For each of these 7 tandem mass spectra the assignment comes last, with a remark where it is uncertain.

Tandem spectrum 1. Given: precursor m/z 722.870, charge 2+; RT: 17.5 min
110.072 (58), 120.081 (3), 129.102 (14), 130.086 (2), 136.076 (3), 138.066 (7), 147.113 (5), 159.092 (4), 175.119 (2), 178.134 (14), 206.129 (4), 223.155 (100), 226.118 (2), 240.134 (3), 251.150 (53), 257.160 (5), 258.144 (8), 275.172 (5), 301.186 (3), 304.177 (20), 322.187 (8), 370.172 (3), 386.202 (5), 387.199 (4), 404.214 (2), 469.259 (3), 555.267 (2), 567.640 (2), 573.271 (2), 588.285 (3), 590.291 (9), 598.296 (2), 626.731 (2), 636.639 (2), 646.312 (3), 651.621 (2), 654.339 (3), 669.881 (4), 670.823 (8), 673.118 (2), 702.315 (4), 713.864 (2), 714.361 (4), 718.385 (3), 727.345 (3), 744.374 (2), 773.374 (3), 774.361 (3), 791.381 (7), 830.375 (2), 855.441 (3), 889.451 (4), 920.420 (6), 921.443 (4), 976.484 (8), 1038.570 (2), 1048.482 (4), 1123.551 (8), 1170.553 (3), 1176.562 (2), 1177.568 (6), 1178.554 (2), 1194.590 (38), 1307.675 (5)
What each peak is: 110.072: imm(H), 120.081: imm(F), 129.102: y_1-H2O, 130.086: y_1-NH3, 147.113: y_1, 159.092: imm(W), 223.155: a_2, 251.150: b_2, 257.160: y_2-H2O, 258.144: y_2-NH3, 275.172: y_2, 304.177: b_3-H2O, 322.187: b_3, 386.202: y_3-H2O, 387.199: int. SGNK, 404.214: y_3, 469.259: b_4, 573.271: y_4-NH3, 590.291: y_4, 654.339: y_11++, 713.864: parent-H2O++, 714.361: parent-NH3++, 718.385: y_5, 727.345: b_7, 855.441: b_8, 889.451: y_7, 976.484: y_8, 1123.551: y_9, 1170.553: b_10, 1177.568: y_10-NH3, 1194.590: y_10, 1307.675: y_11
Interpretation: HIAFSGNKWEQK (confidence 99%)
Molecular formula: C66H97N19O18 | Stretches of unproven order: G6-N7

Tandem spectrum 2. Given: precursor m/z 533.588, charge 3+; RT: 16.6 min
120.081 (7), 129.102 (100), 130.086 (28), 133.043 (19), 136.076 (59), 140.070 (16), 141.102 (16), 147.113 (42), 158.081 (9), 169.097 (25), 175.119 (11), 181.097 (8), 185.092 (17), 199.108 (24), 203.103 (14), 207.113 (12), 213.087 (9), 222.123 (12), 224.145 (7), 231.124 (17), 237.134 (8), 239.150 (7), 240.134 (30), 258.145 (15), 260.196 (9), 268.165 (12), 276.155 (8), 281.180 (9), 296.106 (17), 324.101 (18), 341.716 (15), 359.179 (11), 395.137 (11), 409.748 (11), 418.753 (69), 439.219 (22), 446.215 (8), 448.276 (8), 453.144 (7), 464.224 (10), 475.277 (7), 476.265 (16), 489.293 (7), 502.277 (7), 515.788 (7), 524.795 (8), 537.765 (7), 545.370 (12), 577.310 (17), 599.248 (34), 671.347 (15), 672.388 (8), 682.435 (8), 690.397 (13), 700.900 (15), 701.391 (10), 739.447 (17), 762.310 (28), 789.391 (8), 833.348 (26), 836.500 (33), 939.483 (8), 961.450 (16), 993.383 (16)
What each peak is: 129.102: y_1-H2O, 130.086: y_1-NH3, 133.043: imm(C(cam)), 136.076: imm(Y), 147.113: y_1, 239.150: b_2-H2O, 240.134: b_2-NH3, 258.145: y_2-H2O, 276.155: y_2, 395.137: int. C[Carbamidomethyl]AY, 439.219: y_3, 453.144: int. C[Carbamidomethyl]YE, 475.277: b_4-H2O, 476.265: b_4-NH3, 599.248: y_4, 762.310: y_5, 833.348: y_6, 993.383: y_7
Interpretation: QKHVLC[Carbamidomethyl]AYC[Carbamidomethyl]YEK (confidence 99%)
Molecular formula: C70H107N19O20S2 | Stretches of unproven order: Q1-L5

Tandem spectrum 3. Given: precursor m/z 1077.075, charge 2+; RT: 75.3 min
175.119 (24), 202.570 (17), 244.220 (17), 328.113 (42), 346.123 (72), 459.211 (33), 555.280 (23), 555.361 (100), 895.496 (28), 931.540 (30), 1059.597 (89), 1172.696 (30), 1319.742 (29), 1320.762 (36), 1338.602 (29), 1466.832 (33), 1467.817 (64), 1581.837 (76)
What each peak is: 328.113: b_3-H2O, 346.123: b_3, 459.211: b_4, 895.496: y_16-H2O++, 931.540: y_8, 1059.597: y_10, 1172.696: y_11, 1319.742: y_12, 1466.832: y_13, 1581.837: y_14
Interpretation: ESEIIDFFLGASLKDEVLK (confidence 90%)
Molecular formula: C99H157N21O32 | Stretches of unproven order: E1-E3, G10-A11, S12-K19

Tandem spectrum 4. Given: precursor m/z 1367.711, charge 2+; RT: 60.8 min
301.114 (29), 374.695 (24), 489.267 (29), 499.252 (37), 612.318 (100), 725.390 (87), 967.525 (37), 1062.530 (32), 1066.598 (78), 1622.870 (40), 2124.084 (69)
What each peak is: 301.114: int. QGD, 499.252: b_5, 612.318: y_6, 725.390: y_7, 967.525: y_9, 1066.598: y_10, 1622.870: y_15
Interpretation: VVQGDIGEANEDVTQIVEILHSGPSK (confidence 60%)

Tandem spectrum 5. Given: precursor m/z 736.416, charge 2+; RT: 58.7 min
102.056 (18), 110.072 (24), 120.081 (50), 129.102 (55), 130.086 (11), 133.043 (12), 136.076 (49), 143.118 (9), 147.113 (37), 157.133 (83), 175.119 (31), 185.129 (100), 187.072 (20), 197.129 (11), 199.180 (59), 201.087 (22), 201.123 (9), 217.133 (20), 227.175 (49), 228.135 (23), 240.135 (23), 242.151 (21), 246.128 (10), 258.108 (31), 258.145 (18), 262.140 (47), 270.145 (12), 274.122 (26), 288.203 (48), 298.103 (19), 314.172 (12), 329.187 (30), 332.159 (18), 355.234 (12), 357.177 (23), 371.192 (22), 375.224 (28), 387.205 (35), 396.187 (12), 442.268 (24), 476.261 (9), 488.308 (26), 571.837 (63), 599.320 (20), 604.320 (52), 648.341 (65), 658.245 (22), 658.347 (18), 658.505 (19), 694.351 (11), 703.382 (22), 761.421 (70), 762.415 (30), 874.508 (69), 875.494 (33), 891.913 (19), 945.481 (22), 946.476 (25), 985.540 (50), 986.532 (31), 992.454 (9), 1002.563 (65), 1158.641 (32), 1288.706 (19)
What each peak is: 102.056: imm(E), 129.102: y_1-H2O, 130.086: y_1-NH3, 133.043: imm(C(cam)), 147.113: y_1, 157.133: a_2, 185.129: b_2, 258.108: int. AEG, 262.140: y_2, 314.172: b_3, 355.234: int. QLL, 357.177: int. AEGV, 371.192: b_4, 375.224: y_3, 387.205: int. LLC[Carbamidomethyl], 488.308: y_4, 648.341: y_5, 761.421: y_6, 874.508: y_7, 985.540: y_8-NH3, 1002.563: y_8
Interpretation: LAEGVQLLC[Carbamidomethyl]LIDK (confidence 99%)
Molecular formula: C65H114N16O20S | Stretches of unproven order: L1-A2

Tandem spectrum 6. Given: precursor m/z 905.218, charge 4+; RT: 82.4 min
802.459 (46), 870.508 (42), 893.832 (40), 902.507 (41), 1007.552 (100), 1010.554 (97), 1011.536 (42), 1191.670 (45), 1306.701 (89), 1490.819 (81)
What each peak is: 802.459: y_14++, 870.508: y_7, 902.507: y_16++, 1007.552: y_8, 1010.554: y_18++, 1191.670: y_10, 1306.701: y_11, 1490.819: y_13
Interpretation: KDTLTEEETQFYISETVLAIDAIHQLGFIHR (confidence 90%)
Molecular formula: C163H253N41O52 | Stretches of unproven order: K1-I13, S14-E15, T16-V17, A19-I20, A22-I23, Q25-R31

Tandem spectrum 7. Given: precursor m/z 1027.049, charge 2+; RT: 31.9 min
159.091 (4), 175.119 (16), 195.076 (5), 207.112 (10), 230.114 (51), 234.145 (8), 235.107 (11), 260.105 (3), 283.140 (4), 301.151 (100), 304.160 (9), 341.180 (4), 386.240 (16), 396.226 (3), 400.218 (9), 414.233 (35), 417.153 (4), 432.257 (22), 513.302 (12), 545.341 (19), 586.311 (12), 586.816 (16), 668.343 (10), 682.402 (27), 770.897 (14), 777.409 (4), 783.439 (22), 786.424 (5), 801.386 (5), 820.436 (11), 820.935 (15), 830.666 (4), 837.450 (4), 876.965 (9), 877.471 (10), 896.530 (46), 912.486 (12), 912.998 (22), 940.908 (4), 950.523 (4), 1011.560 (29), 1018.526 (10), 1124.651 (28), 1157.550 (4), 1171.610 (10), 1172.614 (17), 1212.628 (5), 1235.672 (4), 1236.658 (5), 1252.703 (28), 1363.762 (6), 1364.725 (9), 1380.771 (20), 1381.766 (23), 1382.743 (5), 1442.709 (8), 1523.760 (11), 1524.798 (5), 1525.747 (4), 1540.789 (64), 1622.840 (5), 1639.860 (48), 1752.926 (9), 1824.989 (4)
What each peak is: 175.119: y_1, 230.114: b_2, 260.105: int. VC[Carbamidomethyl], 283.140: b_3-H2O, 301.151: b_3, 304.160: y_2, 386.240: a_4, 396.226: b_4-H2O, 414.233: b_4, 417.153: int. C[Carbamidomethyl]QQ, 432.257: y_3, 513.302: b_5, 545.341: y_4, 682.402: y_5, 770.897: y_12++, 783.439: y_6, 801.386: b_7, 820.436: y_13++, 820.935: y_13++ isotope, 876.965: y_14++, 877.471: y_14++ isotope, 896.530: y_7, 912.486: y_15++, 1011.560: y_8, 1018.526: parent-NH3++, 1124.651: y_9, 1157.550: b_10, 1235.672: y_10-NH3, 1252.703: y_10, 1380.771: y_11, 1381.766: y_11 isotope, 1523.760: y_12-NH3, 1540.789: y_12, 1622.840: y_13-NH3, 1639.860: y_13, 1752.926: y_14
Interpretation: TQAIVC[Carbamidomethyl]QQLDLTHLKER (confidence 99%)
Molecular formula: C87H149N27O28S | Stretches of unproven order: T1-Q2

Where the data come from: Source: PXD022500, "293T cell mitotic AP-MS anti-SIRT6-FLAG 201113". Sampled organism(s): Homo sapiens. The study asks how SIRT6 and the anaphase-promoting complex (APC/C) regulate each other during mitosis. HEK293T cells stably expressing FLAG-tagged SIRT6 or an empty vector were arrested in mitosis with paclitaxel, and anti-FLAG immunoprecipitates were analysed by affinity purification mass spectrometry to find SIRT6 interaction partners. Digestion enzyme: trypsin. For these measurements the instrument was Q Exactive HF and fragmentation was done by HCD.